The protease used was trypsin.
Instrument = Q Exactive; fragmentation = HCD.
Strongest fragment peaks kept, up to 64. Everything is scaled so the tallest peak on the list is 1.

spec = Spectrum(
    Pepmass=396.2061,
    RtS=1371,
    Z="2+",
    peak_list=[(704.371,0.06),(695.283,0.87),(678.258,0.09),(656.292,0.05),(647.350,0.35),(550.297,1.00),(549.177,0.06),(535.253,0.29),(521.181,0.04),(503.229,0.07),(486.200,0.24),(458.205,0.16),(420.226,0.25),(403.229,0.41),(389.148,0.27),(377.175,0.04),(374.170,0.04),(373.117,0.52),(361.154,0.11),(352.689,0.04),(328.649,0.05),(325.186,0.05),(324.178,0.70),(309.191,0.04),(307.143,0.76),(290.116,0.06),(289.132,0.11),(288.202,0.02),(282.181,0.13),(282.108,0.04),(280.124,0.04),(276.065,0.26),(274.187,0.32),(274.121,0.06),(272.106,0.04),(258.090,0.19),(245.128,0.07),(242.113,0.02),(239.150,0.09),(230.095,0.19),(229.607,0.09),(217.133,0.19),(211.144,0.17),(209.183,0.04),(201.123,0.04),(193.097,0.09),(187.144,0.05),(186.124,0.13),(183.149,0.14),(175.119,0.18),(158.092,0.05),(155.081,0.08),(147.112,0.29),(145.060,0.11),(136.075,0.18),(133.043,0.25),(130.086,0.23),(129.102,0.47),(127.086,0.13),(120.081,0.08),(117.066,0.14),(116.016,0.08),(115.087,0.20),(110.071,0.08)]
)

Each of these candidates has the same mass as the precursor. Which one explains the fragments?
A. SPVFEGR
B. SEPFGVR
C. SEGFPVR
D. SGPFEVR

D, namely SGPFEVR. The counts of b and y ions that match are 3 for A, 4 for B, 4 for C and 10 for D.

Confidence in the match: 99%
Ion assignments:
175.119	y1
274.187	y2
403.229	y3
550.297	y4
647.350	y5
324.178	y5 2+
704.371	y6
352.689	y6 2+
145.060	b2
242.113	b3
158.092	y1-NH3
117.066	a2
374.170	PFE internal
120.081	Imm-F